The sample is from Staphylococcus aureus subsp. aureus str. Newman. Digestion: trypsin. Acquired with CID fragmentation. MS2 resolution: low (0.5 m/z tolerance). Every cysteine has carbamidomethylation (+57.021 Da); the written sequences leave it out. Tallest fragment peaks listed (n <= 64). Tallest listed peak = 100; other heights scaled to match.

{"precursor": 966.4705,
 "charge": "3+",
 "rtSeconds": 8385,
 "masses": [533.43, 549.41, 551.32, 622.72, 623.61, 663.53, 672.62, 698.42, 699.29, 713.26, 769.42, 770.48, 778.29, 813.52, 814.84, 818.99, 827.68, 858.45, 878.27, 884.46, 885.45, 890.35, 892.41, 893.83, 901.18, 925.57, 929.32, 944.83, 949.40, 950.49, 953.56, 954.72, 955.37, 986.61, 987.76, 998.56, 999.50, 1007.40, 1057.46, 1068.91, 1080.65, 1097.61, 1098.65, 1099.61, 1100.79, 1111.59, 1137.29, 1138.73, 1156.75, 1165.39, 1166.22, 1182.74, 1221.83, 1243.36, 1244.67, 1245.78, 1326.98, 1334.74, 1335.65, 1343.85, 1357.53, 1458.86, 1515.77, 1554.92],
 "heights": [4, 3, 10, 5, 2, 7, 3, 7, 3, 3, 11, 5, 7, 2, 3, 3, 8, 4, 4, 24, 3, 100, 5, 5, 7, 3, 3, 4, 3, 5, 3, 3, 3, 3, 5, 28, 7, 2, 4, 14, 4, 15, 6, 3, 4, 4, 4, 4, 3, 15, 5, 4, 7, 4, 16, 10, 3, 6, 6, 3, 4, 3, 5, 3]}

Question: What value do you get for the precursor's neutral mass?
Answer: 2896.390 Da, the result of (m/z minus 1.00728) times 3.

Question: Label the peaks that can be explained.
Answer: 551.32: y5, 698.42: y6, 769.42: y7, 884.46: y8, 998.56: y9, 1097.61: y10, 1244.67: y11, 1343.85: y12, 1458.86: y13, 1515.77: y14, 858.45: y16²⁺, 1068.91: y19²⁺, 1221.83: y22²⁺, 1334.74: y24²⁺, 890.35: y24³⁺, 925.57: b8, 1111.59: b9, 1182.74: b10, 1554.92: b14, 827.68: b15²⁺, 901.18: b16²⁺, 950.49: b17²⁺, 533.43: y5-H2O, 1165.39: y21²⁺ or b21-H2O²⁺, 699.29: y6 isotope, 770.48: y7 isotope, 885.45: y8 isotope, 999.50: y9 isotope, 1098.65: y10 isotope, 1245.78: y11 isotope

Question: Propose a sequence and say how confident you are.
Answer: NDPELGK(+8)YWASLGDVFVNDAFGTAHR(+10) (confidence 0.99)

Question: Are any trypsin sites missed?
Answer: No.

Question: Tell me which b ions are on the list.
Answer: b8, b9, b10, b14, b15, b16 and b17.